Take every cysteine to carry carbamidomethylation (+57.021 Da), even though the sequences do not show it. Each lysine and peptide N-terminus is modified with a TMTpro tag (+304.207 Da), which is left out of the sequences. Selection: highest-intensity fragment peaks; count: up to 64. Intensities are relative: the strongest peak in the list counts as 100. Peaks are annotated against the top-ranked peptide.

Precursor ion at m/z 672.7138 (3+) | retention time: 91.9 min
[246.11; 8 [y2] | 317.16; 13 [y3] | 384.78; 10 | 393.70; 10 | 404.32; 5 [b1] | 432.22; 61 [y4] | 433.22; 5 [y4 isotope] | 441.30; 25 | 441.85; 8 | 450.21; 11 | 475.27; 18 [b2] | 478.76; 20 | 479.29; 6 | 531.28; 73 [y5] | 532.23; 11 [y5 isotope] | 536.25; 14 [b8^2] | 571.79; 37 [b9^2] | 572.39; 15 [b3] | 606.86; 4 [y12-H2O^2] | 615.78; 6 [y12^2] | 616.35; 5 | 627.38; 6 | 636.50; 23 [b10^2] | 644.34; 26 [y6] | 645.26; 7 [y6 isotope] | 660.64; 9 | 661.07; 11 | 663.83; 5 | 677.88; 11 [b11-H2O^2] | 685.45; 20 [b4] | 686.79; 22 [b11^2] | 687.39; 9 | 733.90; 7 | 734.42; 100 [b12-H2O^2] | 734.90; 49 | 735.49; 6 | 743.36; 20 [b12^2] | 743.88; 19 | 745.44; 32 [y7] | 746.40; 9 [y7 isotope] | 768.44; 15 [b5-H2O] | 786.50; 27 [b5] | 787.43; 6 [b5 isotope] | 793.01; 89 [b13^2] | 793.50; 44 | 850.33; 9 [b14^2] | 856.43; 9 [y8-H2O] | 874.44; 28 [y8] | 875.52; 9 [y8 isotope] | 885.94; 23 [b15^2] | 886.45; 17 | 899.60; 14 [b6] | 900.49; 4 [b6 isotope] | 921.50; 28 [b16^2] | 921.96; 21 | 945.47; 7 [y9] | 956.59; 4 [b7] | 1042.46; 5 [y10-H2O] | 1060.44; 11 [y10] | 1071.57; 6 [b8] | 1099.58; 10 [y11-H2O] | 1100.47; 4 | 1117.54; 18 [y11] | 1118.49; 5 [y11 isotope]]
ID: VAPLTIGDAETLVDAAR (99%)
PTMs: only the fixed ones
Chemical formula: C82[13C]7H151N21[15N]2O29
Calculated mass: 2015.1224 Da
Error: -1.4 ppm
Matched intensity: 74%
Backbone bonds with an ion: 16 of 16
Precursor neutral mass: 2015.120 Da
Residues the ladder does not order: none

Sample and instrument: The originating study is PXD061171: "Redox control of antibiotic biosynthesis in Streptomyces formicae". The specimen is from Streptomyces formicae. Conditions of this sample: material: whole-cell biomass; medium: SFM agar; time: 5 days growth. The proteins were cleaved with trypsin. These are CID spectra acquired on Orbitrap Eclipse. Expect fragment mass errors of up to 0.5 m/z.